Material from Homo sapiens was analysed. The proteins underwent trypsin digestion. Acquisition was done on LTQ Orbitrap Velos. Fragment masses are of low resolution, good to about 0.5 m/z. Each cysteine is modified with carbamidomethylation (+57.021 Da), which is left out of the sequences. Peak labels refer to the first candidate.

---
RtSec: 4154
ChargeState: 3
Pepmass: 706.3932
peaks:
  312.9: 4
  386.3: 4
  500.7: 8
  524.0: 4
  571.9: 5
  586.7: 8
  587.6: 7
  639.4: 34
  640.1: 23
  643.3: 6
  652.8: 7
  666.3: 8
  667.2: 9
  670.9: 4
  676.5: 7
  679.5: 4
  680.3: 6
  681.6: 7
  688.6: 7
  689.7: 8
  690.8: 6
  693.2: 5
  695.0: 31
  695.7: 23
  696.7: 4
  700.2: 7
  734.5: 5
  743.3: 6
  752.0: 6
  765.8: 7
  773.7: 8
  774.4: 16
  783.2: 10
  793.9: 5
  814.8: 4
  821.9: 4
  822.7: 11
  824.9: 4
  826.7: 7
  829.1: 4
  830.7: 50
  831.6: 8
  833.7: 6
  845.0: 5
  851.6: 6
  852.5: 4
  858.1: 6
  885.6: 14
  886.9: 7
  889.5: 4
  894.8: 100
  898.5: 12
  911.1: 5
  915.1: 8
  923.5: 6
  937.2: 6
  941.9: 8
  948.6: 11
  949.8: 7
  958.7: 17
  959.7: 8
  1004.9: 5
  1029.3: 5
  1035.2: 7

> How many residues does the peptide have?
Residues: 18.

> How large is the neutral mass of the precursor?
Applying (m/z − 1.00728) × 3 yields 2116.158 Da.

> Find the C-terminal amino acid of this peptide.
Arginine (R)

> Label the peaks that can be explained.
586.7 [y10^2+], 894.8 [y15^2+], 958.7 [y16^2+ +K], 639.4 [y16^3+], 774.4 [b14^2+], 898.5 [y7-NH3], 885.6 [y15-H2O^2+], 667.2 [b6-H2O], 830.7 [y14^2+ or b15^2+]

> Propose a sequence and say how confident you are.
SNKQNLFLGSLTSRLWPR
Confidence: 99%
Alternative assignments: nothing close